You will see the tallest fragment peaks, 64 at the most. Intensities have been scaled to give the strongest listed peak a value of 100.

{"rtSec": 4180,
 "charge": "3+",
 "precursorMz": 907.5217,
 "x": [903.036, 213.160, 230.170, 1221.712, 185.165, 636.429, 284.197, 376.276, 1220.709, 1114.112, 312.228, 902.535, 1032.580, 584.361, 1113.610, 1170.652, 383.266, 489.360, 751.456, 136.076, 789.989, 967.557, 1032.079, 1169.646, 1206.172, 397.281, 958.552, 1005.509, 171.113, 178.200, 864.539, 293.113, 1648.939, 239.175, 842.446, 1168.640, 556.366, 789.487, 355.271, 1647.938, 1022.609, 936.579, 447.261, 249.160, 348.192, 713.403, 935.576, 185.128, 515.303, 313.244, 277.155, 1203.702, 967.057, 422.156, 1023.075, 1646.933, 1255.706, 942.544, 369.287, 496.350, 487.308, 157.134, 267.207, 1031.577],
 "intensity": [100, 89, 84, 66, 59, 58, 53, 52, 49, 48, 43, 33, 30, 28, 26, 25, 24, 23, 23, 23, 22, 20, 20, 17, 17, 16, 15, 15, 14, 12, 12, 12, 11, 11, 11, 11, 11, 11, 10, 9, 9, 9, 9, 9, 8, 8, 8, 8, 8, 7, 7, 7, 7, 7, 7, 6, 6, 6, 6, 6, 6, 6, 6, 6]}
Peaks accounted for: imm Y (136.076), internal-AL-CO (157.134), internal-VA (171.113), internal-AL (185.128), a2 (185.165), b2 (213.160), whole tag (230.170), internal-LY-CO (249.160), internal-LY (277.155), internal-LVA (284.197), internal-YE (293.113), b3 (312.228), internal-ALY (348.192), a4 (355.271), y1 (376.276), b4 (383.266), internal-LVAL (397.281), internal-YEE (422.156), internal-VALY (447.261), internal-EK[+229.1629] (487.308), y2 (489.360), b5 (496.350), internal-K[+229.1629]PT (556.366), internal-PEK[+229.1629] (584.361), y3 (636.429), internal-EPEK[+229.1629] (713.403), y4 (751.456), y10++ (789.487), y5 (864.539), y12++ (902.535), y6 (935.576), y6 M+1 (936.579), y13-NH3++ (958.552), y13++ (967.057), y7 (1022.609), y14++ (1031.577), y16++ (1169.646), y9 (1220.709), y9 M+1 (1221.712)
Best hit: VLVALYEEPEK[+229.1629]PTSALDFLK[+229.1629] - high, 99%
PTMs: a TMT 6/10/11-plex tag on K11 and a TMT 6/10/11-plex tag on K20
Molecular formula: C122[13C]8H208N24[15N]2O36
Precursor mass error: -0.8 ppm
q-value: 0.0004
Neutral mass: 2719.543 Da
Order taken from the database: V1-L2, P9-E10, P12-T13

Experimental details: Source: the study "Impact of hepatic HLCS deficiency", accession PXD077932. The sample material stems from Mus musculus. Experimental condition: run type: fraction series; material: liver; genotype: Hlcs floxed; time: 24 h fasted; tmt mix: eGFP-injected control and iCre-injected Hlcs liver knockout; fraction: 8. Digestion protease: trypsin. Fragmentation: HCD; instrument: Orbitrap Fusion Lumos.